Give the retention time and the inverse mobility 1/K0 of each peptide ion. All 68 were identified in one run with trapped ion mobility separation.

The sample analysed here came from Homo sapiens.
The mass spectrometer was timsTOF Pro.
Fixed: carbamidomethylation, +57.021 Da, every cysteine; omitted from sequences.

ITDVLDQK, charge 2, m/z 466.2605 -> 1/K0 0.829, RT 34.2 min
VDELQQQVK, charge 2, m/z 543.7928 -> 1/K0 0.883, RT 26.6 min
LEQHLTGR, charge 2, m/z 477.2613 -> 1/K0 0.836, RT 14.1 min
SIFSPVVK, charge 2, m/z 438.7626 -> 1/K0 0.796, RT 49.5 min
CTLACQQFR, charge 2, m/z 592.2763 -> 1/K0 0.903, RT 31.7 min
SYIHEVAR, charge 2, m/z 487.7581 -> 1/K0 0.851, RT 21.0 min
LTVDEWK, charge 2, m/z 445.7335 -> 1/K0 0.791, RT 41.7 min
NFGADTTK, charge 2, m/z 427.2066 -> 1/K0 0.784, RT 14.0 min
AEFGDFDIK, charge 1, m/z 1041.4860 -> 1/K0 1.333, RT 77.3 min
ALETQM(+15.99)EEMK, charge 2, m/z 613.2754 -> 1/K0 0.928, RT 24.8 min
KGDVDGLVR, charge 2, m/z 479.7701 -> 1/K0 0.851, RT 22.1 min
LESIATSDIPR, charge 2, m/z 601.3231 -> 1/K0 0.916, RT 56.4 min
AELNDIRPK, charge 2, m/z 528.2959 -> 1/K0 0.879, RT 25.7 min
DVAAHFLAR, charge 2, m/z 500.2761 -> 1/K0 0.893, RT 39.0 min
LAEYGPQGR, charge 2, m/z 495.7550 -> 1/K0 0.844, RT 23.5 min
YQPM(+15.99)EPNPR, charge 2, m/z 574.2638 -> 1/K0 0.896, RT 23.5 min
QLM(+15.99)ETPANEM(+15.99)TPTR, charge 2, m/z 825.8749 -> 1/K0 1.024, RT 28.3 min
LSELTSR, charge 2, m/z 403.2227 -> 1/K0 0.787, RT 21.3 min
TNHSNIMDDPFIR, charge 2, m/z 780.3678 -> 1/K0 1.041, RT 52.5 min
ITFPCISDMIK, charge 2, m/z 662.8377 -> 1/K0 0.964, RT 82.5 min
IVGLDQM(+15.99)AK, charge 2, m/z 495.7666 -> 1/K0 0.856, RT 31.6 min
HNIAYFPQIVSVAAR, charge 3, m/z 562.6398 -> 1/K0 0.889, RT 67.3 min
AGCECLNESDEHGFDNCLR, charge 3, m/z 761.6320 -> 1/K0 0.922, RT 42.0 min
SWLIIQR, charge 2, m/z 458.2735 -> 1/K0 0.827, RT 58.8 min
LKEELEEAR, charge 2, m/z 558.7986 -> 1/K0 0.905, RT 22.6 min
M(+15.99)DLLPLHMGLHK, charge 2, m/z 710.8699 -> 1/K0 1.010, RT 55.0 min
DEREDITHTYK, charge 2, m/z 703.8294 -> 1/K0 0.966, RT 23.3 min
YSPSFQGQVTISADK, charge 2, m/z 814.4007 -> 1/K0 1.062, RT 49.5 min
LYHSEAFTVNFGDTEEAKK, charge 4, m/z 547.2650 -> 1/K0 0.852, RT 48.7 min
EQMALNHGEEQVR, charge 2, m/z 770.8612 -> 1/K0 1.034, RT 26.5 min
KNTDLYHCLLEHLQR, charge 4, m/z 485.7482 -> 1/K0 0.814, RT 61.7 min
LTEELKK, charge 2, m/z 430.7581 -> 1/K0 0.796, RT 14.4 min
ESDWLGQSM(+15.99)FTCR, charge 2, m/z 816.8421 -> 1/K0 1.064, RT 56.4 min
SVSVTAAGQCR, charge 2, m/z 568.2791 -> 1/K0 0.889, RT 22.5 min
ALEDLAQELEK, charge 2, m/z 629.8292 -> 1/K0 0.967, RT 64.0 min
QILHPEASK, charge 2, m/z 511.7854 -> 1/K0 0.856, RT 16.3 min
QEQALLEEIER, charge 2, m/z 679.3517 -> 1/K0 0.983, RT 56.9 min
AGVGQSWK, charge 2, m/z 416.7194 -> 1/K0 0.765, RT 21.4 min
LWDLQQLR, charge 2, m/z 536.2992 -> 1/K0 0.881, RT 63.8 min
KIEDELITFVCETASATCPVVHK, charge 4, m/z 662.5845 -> 1/K0 0.913, RT 87.2 min
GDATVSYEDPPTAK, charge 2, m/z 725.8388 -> 1/K0 0.996, RT 33.8 min
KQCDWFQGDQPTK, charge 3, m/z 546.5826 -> 1/K0 0.789, RT 34.7 min
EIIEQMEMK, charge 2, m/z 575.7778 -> 1/K0 0.909, RT 46.7 min
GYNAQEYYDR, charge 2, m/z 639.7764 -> 1/K0 0.953, RT 31.1 min
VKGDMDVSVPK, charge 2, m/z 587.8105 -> 1/K0 0.913, RT 30.6 min
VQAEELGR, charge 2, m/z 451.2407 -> 1/K0 0.804, RT 22.1 min
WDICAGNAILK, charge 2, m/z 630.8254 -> 1/K0 0.948, RT 64.4 min
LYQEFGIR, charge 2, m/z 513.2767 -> 1/K0 0.874, RT 47.7 min
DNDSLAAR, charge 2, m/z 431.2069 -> 1/K0 0.785, RT 15.2 min
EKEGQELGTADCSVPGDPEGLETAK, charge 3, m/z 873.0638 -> 1/K0 0.971, RT 47.8 min
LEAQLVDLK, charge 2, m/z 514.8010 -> 1/K0 0.868, RT 51.8 min
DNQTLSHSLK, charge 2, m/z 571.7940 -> 1/K0 0.917, RT 20.4 min
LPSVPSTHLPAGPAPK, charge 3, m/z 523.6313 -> 1/K0 0.811, RT 48.1 min
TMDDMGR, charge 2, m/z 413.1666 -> 1/K0 0.763, RT 16.6 min
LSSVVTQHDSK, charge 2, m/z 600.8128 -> 1/K0 0.955, RT 16.7 min
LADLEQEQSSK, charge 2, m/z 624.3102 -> 1/K0 0.921, RT 26.6 min
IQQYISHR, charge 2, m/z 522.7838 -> 1/K0 0.850, RT 17.7 min
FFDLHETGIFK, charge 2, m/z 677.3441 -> 1/K0 0.991, RT 69.4 min
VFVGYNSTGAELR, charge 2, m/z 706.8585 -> 1/K0 1.008, RT 49.3 min
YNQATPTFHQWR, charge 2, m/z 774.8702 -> 1/K0 1.034, RT 37.9 min
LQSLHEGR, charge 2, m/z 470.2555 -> 1/K0 0.836, RT 11.4 min
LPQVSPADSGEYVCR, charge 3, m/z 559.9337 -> 1/K0 0.854, RT 48.2 min
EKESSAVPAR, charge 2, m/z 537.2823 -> 1/K0 0.884, RT 10.0 min
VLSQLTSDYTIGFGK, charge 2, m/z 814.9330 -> 1/K0 1.083, RT 70.0 min
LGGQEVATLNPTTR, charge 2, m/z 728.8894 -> 1/K0 1.008, RT 43.3 min
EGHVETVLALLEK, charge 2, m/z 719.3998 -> 1/K0 1.006, RT 70.9 min
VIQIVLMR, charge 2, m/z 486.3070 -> 1/K0 0.863, RT 62.6 min
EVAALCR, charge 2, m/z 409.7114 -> 1/K0 0.766, RT 23.1 min